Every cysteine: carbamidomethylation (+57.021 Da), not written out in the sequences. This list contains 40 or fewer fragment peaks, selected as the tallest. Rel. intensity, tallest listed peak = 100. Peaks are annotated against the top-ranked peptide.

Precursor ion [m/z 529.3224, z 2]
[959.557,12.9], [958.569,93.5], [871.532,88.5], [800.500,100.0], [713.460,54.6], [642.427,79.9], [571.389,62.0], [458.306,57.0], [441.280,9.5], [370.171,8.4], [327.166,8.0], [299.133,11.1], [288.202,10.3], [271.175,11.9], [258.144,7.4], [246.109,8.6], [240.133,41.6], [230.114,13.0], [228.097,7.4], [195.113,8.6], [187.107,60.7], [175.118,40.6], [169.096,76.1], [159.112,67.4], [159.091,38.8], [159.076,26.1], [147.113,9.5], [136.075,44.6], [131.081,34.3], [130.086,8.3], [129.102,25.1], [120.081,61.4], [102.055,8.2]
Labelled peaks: 175.118 is y1 +R, 288.202 is y2 +L, 458.306 is y4 +GL, 571.389 is y5 +L, 642.427 is y6 +A, 713.460 is y7 +A, 800.500 is y8 +S, 871.532 is y9 +A, 958.569 is y10 +S, 187.107 is b2 +VS, 258.144 is b3 +A, 271.175 is y2-NH3, 441.280 is y4-NH3, 169.096 is b2-H2O, 240.133 is b3-H2O, 327.166 is b4-H2O, 159.112 is a2, 131.081 is int(SA-CO), 159.076 is int(SA), 228.097 is int(SAS-H2O), 230.114 is int(ASA), 246.109 is int(SAS)
Candidate: VSASAALGLLR
Estimated probability: 0.99
Modifications: none; Elemental formula: C46H84N14O14; Monoisotopic mass: 1056.6291 Da; Precursor mass error: +1.0 ppm; Share of listed intensity explained: 80%; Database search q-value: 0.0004; Observed mass: 1056.630 Da; Peptide ends: one end was not made by the enzyme

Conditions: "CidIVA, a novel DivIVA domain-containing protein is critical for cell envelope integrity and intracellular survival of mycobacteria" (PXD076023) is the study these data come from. Experimental condition: organism: Mycobacterium smegmatis; material: cell lysate immunoprecipitate; treatment: anti-FLAG pull-down; time: 12 h growth. Proteins were subjected to digestion with trypsin. Mass spectrometer: orbitrap. Fragmentation method: HCD.